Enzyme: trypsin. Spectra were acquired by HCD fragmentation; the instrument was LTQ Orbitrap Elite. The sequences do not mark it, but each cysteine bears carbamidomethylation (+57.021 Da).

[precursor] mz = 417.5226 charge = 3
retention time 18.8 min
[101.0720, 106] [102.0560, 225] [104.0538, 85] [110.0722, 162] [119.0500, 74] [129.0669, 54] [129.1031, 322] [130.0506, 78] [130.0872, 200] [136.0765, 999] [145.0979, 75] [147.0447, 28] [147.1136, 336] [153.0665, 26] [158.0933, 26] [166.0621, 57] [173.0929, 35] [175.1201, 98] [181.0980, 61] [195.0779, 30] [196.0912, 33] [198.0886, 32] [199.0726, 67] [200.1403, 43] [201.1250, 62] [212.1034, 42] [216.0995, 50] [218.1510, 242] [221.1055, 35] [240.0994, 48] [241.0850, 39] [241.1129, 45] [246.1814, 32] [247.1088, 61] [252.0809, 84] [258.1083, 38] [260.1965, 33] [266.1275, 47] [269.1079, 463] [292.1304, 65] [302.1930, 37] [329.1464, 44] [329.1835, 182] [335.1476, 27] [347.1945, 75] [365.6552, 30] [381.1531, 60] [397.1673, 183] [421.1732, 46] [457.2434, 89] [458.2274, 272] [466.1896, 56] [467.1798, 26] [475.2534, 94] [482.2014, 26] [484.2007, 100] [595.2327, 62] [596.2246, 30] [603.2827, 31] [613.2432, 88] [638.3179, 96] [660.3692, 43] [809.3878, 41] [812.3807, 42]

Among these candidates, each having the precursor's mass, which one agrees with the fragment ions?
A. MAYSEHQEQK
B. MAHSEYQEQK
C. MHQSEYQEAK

MHQSEYQEAK, option C.

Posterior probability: 99%
Peaks accounted for: {"101.0720": "immonium Q", "102.0560": "immonium E", "104.0538": "immonium M", "110.0722": "immonium H", "129.1031": "y1-H2O+", "130.0872": "y1-NH3+", "136.0765": "immonium Y", "147.1136": "y1+", "198.0886": "internal QS-H2O", "200.1403": "y2-H2O+", "201.1250": "y2-NH3+", "216.0995": "internal QS", "218.1510": "y2+", "240.0994": "internal QE-H2O", "241.1129": "a2+", "258.1083": "internal QE", "266.1275": "internal HQ", "269.1079": "b2+", "292.1304": "internal YQ", "329.1464": "internal QEA", "329.1835": "y3-H2O+", "347.1945": "y3+", "397.1673": "b3+", "421.1732": "internal EYQ", "457.2434": "y4-H2O+", "458.2274": "y4-NH3+", "466.1896": "b4-H2O+", "475.2534": "y4+", "482.2014": "internal HQSE", "484.2007": "b4+", "595.2327": "b5-H2O+", "613.2432": "b5+", "638.3179": "y5+"}